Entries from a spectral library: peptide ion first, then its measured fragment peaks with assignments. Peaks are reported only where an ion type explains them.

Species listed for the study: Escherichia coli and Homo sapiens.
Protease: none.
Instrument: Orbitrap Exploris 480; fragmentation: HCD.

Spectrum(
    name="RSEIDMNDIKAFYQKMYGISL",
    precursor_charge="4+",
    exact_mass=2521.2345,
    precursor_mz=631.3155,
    MZ=np.array([120.08, 132.10, 136.08, 143.12, 171.11, 201.12, 219.13, 221.09, 267.12, 292.13, 295.11, 352.13, 373.18, 481.21, 486.27, 510.27, 601.29, 628.31, 637.31, 710.85, 732.33, 792.38, 811.44, 846.38, 856.41, 920.46, 944.38, 961.40, 976.97, 985.98, 986.48, 1057.47, 1074.49, 1096.01, 1202.60]),
    intensity=np.array([11, 72, 35, 7, 7, 18, 100, 4, 13, 6, 5, 9, 13, 6, 14, 5, 49, 10, 22, 12, 16, 8, 6, 10, 16, 10, 4, 86, 5, 5, 7, 6, 56, 4, 8]),
    ann=["imm F", "y1", "imm Y", "internal-GI-CO", "internal-GI", "y2-H2O", "y2", "internal-YG", "internal-MY-CO", "internal-YQ", "internal-MY", "internal-MYG", "b3", "b8++", "b4", "internal-KAFY", "b5", "b11-H2O++", "b11++", "b12++", "b6", "b13++", "y7", "b7", "b14++", "b15++", "b8-NH3", "b8", "b16-H2O++", "b16++", "b16++ iso1", "b9-NH3", "b9", "b18++", "b10"]
)
Confidence: firm, 99%

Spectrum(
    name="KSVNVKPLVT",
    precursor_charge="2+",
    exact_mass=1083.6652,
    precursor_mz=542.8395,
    MZ=np.array([120.07, 216.13, 219.13, 429.27, 433.78, 483.31, 511.29, 528.31, 534.33, 656.42, 866.55, 956.58]),
    intensity=np.array([20, 19, 26, 25, 22, 45, 21, 100, 19, 44, 34, 33]),
    ann=["y1", "b2", "y2", "y4", "b8++", "b9++", "b5-NH3", "b5", "precursor-NH3++", "b6", "b8", "y9"]
)
Confidence: firm, 99%

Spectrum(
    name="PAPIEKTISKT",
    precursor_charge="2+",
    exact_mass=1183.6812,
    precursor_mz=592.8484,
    MZ=np.array([120.07, 141.10, 169.10, 183.15, 211.14, 216.13, 230.15, 248.16, 335.19, 340.19, 468.28, 499.80, 508.80, 533.32, 544.32, 549.33, 569.33, 677.43, 682.42, 788.46, 806.46, 919.55, 998.59, 1016.60, 1087.64]),
    intensity=np.array([5, 53, 46, 28, 12, 12, 4, 7, 6, 8, 7, 13, 100, 5, 15, 6, 7, 8, 9, 5, 24, 12, 4, 49, 6]),
    ann=["y1", "a2", "b2", "internal-PI-CO", "internal-PI", "internal-SK", "y2-H2O", "y2", "y3", "internal-PIE", "internal-PIEK", "y9-H2O++", "y9++", "b10++", "y10++", "y5", "internal-PIEKT", "y6", "internal-PIEKTI", "y7-H2O", "y7", "y8", "y9-H2O", "y9", "y10"]
)
Confidence: firm, 99%

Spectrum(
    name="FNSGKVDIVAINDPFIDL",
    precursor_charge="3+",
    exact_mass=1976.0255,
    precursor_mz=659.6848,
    MZ=np.array([120.08, 132.10, 143.12, 157.13, 171.11, 185.13, 213.09, 217.13, 228.13, 229.12, 230.08, 245.13, 247.13, 262.12, 327.13, 343.16, 358.21, 360.16, 360.21, 414.20, 473.24, 480.76, 516.28, 604.34, 633.34, 687.36, 748.36, 861.45, 943.49, 960.52, 1031.55, 1144.64, 1258.67, 1373.71]),
    intensity=np.array([100, 56, 8, 16, 9, 14, 8, 52, 10, 49, 11, 38, 100, 16, 11, 14, 11, 10, 7, 21, 33, 10, 17, 10, 12, 18, 21, 52, 8, 47, 66, 19, 8, 35]),
    ann=["imm F", "y1", "internal-VA-CO", "internal-AI-CO", "internal-VA", "internal-AI", "internal-DP", "internal-PF-CO", "internal-IN", "y2-H2O", "internal-ND", "internal-PF", "y2", "b2", "internal-NDP", "internal-IND", "internal-PFI", "internal-DPF", "y3", "internal-AIND", "internal-DPFI", "b9++", "b10++", "y5", "b6", "b13++", "b7", "b8", "b9-NH3", "b9", "b10", "b11", "b12", "b13"]
)
Confidence: firm, 99%